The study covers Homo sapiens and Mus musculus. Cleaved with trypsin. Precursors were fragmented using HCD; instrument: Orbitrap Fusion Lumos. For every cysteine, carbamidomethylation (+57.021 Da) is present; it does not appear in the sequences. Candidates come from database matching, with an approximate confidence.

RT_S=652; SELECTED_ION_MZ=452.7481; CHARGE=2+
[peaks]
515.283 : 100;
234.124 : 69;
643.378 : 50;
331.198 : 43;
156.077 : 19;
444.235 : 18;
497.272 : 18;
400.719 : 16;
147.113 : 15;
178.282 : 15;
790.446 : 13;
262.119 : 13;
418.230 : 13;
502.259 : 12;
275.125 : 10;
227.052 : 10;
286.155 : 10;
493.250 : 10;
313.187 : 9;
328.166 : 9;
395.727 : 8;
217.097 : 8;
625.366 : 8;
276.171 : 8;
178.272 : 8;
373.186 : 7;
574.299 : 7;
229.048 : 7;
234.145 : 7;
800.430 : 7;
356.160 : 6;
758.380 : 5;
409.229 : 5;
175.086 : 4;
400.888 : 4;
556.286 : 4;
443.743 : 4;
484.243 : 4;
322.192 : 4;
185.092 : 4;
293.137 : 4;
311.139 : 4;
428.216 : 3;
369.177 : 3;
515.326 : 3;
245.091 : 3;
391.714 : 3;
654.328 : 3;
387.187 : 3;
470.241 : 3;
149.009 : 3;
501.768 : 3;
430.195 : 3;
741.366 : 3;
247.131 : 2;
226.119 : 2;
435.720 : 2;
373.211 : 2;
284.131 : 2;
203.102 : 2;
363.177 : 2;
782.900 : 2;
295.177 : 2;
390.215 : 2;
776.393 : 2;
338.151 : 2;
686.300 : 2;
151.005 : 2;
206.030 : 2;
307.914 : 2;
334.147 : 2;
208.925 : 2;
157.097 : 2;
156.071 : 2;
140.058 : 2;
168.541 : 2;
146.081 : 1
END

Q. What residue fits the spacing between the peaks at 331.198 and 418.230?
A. That is a gap of 87.032, so it matches serine (S) (residue mass 87.032).

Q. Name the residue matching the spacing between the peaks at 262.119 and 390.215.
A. gap=128.096; residue=lysine (K); residue mass=128.095

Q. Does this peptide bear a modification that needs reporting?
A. Modifications to report: none.

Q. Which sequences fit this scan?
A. NFKPSPSK - 99%

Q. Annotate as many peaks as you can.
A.
y1	147.113
y2	234.145
y3	331.198
y4	418.230
y5	515.283
y6	643.378
y6 2+	322.192
y7	790.446
y7 2+	395.727
b2	262.119
b3	390.215
b5	574.299
b7	758.380
y3-H2O	313.187
y5-H2O	497.272
y6-H2O	625.366
b2-NH3	245.091
b3-NH3	373.186
b4-NH3	470.241
b5-H2O	556.286
b6-NH3	654.328
a2	234.124
precursor-H2O 2+	443.743
precursor-NH3 2+	444.235
PS-CO internal	157.097
PS internal	185.092
FK internal	276.171
PSPS internal	369.177